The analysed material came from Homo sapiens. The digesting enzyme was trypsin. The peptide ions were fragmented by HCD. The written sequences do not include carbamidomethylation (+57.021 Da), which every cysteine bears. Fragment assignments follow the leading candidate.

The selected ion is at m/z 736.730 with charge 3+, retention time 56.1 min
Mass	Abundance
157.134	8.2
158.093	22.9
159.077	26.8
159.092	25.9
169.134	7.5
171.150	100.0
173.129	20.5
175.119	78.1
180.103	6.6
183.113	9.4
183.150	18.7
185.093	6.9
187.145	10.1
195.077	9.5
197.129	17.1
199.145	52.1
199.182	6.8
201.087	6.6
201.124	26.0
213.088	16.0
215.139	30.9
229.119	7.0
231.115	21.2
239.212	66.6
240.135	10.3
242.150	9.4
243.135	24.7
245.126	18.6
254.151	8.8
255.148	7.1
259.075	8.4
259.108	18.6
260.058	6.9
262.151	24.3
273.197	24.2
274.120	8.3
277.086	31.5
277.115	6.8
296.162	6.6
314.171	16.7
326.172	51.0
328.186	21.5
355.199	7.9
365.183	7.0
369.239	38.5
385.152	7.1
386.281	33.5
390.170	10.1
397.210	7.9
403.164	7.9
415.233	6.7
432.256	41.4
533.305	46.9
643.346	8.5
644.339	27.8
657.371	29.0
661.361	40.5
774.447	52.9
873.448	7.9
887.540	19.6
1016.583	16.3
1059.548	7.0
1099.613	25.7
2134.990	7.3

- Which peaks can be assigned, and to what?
  y1 +R = 175.12 | y2 +S = 262.15 | y4 +GL = 432.26 | y5 +T = 533.31 | y6 +Q = 661.36 | y7 +L = 774.45 | y8 +L = 887.54 | y9 +E = 1016.58 | b2 +VV = 199.15 | b3 +E = 328.19 | y1-NH3 = 158.09 | y2-NH3 = 245.13 | y4-NH3 = 415.23 | y6-H2O = 643.35 | y6-NH3 = 644.34 | y10-CH4SO = 1099.61 | a2 = 171.15 | TG internal = 159.08 | SL-CO internal = 173.13 | SL-H2O internal = 183.11 | EA internal = 201.09 | SL internal = 201.12 | LE-CO internal = 215.14 | VE internal = 229.12 | LQ internal = 242.15 | LE internal = 243.14 | M(ox)E-H2O internal = 259.08 | M(ox)E internal = 277.09 | LEA-H2O internal = 296.16 | LEA internal = 314.17 | LM(ox)E internal = 390.17

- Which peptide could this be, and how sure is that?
  VVEFGSLEALM(ox)ELLQTGLSR
How sure: 99%

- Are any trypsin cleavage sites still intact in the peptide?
  Missed sites: 0.

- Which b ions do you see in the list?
  b2 and b3.

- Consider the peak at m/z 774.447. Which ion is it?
  Ion: y7. m/z: 774.447. Corresponds to the last 7 residues (LQTGLSR), charge 1+.